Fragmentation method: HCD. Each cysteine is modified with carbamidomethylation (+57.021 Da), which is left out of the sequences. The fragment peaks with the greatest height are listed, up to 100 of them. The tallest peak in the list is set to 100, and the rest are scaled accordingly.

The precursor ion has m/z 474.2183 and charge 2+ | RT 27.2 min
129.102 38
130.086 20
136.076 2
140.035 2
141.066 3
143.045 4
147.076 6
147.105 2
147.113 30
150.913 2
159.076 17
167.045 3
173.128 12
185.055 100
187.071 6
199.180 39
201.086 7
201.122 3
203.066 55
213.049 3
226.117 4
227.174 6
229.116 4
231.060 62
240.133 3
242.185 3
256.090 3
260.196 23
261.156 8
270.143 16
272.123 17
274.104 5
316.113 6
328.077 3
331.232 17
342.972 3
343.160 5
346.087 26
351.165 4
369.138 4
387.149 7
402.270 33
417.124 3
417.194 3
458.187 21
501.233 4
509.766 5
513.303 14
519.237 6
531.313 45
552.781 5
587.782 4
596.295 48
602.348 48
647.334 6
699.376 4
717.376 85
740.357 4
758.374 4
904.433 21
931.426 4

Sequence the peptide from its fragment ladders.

With m/z 474.2183 and charge 2+, the precursor has a neutral mass of 946.422 Da.

y-ion ladder, read starting at the C-terminus, from H2O plus a proton (19.018):
y1 147.113: +128.095 = K
y2 260.196: +113.083 = L/I
y3 331.232: +71.036 = A
y4 402.270: +71.038 = A
y5 531.313: +129.043 = E
y6 602.348: +71.035 = A
y7 717.376: +115.028 = D
From the last y ion to the whole peptide (MH+): 230.05 = a mass that would fit D + D

In the b series, reading runs from the N-terminus and begins at a proton (1.007):
b2 231.060: +230.053 = a mass that would fit D + D
b3 346.087: +115.027 = D
b4 417.124: +71.037 = A

These singly charged ions give only part of the sequence: <gap 230.053>DAEAALK. Leu and Ile weigh the same, so both are written L.

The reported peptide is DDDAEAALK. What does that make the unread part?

- DD: calculated 230.054, observed 230.053
Its calculated mass is 946.424 Da, and the precursor gives 946.422.

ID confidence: 99%
Explained peaks:
147.113 y(1)+ +K
260.196 y(2)+ +L
331.232 y(3)+ +A
402.270 y(4)+ +A
531.313 y(5)+ +E
602.348 y(6)+ +A
717.376 y(7)+ +D
231.060 b(2)+ +DD
346.087 b(3)+ +D
417.124 b(4)+ +A
129.102 y(1)-H2O+
130.086 y(1)-NH3+
242.185 y(2)-H2O+
513.303 y(5)-H2O+
213.049 b(2)-H2O+
328.077 b(3)-H2O+
203.066 a(2)+
159.076 internal DA-CO
187.071 internal DA
201.086 internal AE
272.123 internal AEA
316.113 internal DAE
343.160 internal AEAA
387.149 internal DAEA